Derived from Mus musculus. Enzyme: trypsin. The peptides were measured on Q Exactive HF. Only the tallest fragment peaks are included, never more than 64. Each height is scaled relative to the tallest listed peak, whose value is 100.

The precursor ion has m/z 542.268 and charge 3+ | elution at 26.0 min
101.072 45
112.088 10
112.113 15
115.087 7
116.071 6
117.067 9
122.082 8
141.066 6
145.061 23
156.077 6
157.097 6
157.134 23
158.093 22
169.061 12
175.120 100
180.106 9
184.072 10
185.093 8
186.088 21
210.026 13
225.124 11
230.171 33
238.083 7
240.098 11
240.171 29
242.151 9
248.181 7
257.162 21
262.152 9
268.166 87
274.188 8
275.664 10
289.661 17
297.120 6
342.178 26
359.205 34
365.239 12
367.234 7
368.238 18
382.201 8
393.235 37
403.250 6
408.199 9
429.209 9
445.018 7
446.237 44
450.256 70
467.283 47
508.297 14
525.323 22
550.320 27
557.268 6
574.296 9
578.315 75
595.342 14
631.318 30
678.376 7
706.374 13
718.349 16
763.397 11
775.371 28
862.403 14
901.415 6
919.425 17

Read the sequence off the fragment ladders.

The precursor's neutral mass is 1623.782 Da, given m/z 542.268 and charge 3+.

y fragments, read from the C-terminus, starting with one water and one proton (19.018):
y1 175.120: +156.102 = R
y2 262.152: +87.032 = S
y3 359.205: +97.053 = P
y4 446.237: +87.032 = S
y5 574.296: +128.059 = Q
y6 631.318: +57.022 = G
y7 718.349: +87.031 = S
y8 775.371: +57.022 = G
y9 862.403: +87.032 = S
y10 919.425: +57.022 = G
Intact peptide (MH+) less the final y ion: 705.36 = an unread stretch

b ladder from the N-terminus, baseline proton = 1.007:
b1 393.235: +392.228 = Y with the terminal +229.16
b2 450.256: +57.021 = G
b3 578.315: +128.059 = Q
b4 706.374: +128.059 = Q
b5 763.397: +57.023 = G

The matching sequence is (tmt)-YGQQGSGSGQSPSR, which has a calculated mass of 1623.780 Da.

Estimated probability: 99%
Peaks accounted for: 175.120 y1, 578.315 b3, 450.256 b2, 101.072 immonium Q, 446.237 y4, 393.235 b1, 359.205 y3, 230.171 tag ion, 631.318 y6, 775.371 y8, 550.320 a3, 342.178 y3-NH3, 145.061 GS internal, 158.093 y1-NH3, 186.088 GQ internal, 919.425 y10, 718.349 y7, 862.403 y9, 706.374 b4, 365.239 a1, 763.397 b5, 112.088 immonium R-NH3, 180.106 y3^2+, 574.296 y5, 117.067 GS-CO internal, 429.209 y4-NH3, 262.152 y2, 185.093 SP internal, 678.376 a4, 157.097 SP-CO internal, 557.268 y5-NH3, 901.415 y10-H2O